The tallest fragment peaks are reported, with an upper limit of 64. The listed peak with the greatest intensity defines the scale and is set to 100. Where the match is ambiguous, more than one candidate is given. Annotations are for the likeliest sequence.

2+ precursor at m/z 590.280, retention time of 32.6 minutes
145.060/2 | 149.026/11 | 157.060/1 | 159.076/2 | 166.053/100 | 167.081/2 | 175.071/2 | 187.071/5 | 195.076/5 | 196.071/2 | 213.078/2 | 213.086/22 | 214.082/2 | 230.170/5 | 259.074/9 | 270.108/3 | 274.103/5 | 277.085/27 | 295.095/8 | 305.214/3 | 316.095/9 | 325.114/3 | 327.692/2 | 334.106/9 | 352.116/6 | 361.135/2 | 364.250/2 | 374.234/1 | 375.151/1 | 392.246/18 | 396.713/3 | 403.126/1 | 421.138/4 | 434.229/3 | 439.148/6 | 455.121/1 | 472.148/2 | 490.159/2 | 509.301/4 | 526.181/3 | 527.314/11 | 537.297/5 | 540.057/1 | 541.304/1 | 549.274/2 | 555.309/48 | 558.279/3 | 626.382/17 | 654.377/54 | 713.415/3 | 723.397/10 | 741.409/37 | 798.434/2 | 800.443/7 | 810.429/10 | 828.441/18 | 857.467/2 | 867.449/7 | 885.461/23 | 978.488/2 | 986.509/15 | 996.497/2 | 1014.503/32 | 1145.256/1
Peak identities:
ion	m/z
y1 +M[Oxidation]	166.053
y2 +E	295.095
y3 +G	352.116
y4 +S	439.148
y5 +S	526.181
b1 +[TMTpro]-S	392.246
b2 +Y	555.309
b3 +V	654.377
b4 +S	741.409
b5 +S	828.441
b6 +G	885.461
b7 +E	1014.503
y2-H2O	277.085
y3-H2O	334.106
y4-CH4SO	375.151
y4-H2O	421.138
b2-H2O	537.297
b4-H2O	723.397
b5-H2O	810.429
b6-H2O	867.449
b7-H2O	996.497
a1	364.250
a2	527.314
a3	626.382
a4	713.415
a5	800.443
a6	857.467
a7	986.509
prec-CH4SO(2+)	558.279
int SG	145.060
int SS-H2O	157.060
int GE-CO	159.076
int SS	175.071
int GE	187.071
int SGE	274.103
int SSGE	361.135
intact tag	305.214
What it could be: {"[TMTpro]-SYVSSGEM[Oxidation]": "99%"}
Theoretical neutral mass: 1178.5450 Da; Explained intensity: 83%; Backbone bonds with an ion: 7 of 7; Protein: Glial fibrillary acidic protein (GFAP, P14136); Location: 13-20; Species: Homo sapiens; Specificity: one end was not made by the enzyme

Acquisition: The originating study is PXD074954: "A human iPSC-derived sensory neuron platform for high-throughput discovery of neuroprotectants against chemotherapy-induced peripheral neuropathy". The sample was prepared from Homo sapiens. Sample conditions: run type: fraction series; extract: Fe-NTA phosphopeptide enrichment; fraction: 16. The peptides come from proteins digested with trypsin. Tandem mass spectra were obtained on Orbitrap Ascend by means of HCD fragmentation.